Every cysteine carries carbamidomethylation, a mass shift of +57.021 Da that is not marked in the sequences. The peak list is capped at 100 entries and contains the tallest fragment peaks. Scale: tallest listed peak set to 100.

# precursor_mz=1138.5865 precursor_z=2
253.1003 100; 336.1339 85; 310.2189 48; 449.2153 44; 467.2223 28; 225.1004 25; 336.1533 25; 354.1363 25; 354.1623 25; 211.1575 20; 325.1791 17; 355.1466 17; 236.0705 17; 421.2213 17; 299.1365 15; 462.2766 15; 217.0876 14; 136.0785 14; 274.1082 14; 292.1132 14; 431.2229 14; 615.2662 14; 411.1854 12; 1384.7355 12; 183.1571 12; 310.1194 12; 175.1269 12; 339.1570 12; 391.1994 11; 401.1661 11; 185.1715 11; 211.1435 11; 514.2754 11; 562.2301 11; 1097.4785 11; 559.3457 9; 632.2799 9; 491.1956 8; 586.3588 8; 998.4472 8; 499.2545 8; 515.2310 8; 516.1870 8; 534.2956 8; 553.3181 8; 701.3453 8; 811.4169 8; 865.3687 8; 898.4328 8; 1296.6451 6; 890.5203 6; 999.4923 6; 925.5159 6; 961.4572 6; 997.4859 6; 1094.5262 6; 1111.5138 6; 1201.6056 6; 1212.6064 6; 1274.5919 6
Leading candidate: DHTLLPLVLYNVSGEYAMLK
Match confidence: 90%
Chemical formula: C105H166N24O30S
Calculated mass: 2275.1922 Da
Cleavages seen: 7 of 19
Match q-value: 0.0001
Protein: Delta-aminolevulinic acid dehydratase (DD776_01240, A0A496JFW3)
Measured neutral mass: 2275.158 Da
Residues the ladder does not order: D1-T3, L5-L9, Y10-N11, G14-Y16, A17-K20
Matched peaks:
  462.2766 y4
  811.4169 y7
  898.4328 y8
  997.4859 y9
  1274.5919 y11
  354.1363 b3
  467.2223 b4
  1094.5262 y10-17
  336.1339 b3-18
  449.2153 b4-18
  225.1004 a2
  586.3588 internal-PLVLY
  136.0785 imm(Y)

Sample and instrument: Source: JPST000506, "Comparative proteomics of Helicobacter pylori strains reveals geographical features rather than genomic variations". Recorded for this sample: organism: Helicobacter pylori. Enzymatic digestion was performed using trypsin.